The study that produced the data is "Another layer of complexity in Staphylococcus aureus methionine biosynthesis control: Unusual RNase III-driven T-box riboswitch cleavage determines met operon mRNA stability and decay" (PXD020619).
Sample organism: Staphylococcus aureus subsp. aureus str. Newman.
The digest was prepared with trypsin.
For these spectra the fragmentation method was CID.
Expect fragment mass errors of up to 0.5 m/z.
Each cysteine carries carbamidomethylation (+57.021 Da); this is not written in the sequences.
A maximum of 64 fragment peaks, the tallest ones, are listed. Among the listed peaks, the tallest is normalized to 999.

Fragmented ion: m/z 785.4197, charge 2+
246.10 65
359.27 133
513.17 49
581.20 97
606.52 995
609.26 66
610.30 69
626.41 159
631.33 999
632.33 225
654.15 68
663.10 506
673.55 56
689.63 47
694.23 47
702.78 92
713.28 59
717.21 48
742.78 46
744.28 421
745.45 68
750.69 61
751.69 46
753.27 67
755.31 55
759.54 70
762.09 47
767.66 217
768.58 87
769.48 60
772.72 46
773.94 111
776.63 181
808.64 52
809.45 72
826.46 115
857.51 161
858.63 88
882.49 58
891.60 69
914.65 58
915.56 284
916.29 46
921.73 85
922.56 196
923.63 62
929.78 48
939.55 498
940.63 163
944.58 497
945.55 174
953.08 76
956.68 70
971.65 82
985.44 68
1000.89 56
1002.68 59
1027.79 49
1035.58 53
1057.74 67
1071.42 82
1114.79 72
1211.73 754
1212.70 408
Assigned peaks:
631.33,y5
744.28,y6
857.51,y7
944.58,y8
1057.74,y9
1211.73,y11
606.52,y11++
663.10,y12++
246.10,b2
359.27,b3
513.17,b5
626.41,b6
713.28,b7
826.46,b8
939.55,b9
609.26,b6-NH3
809.45,b8-NH3
922.56,b9-NH3
776.63,prec-H2O++
632.33,y5 13C
745.45,y6 13C
858.63,y7 13C
923.63,b9-NH3 13C
940.63,b9 13C
945.55,y8 13C
1212.70,y11 13C
Assignment: MNLPGISLLPETER
Confidence in the match: confident, 99%
PTMs: none
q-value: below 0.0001
Species: Staphylococcus aureus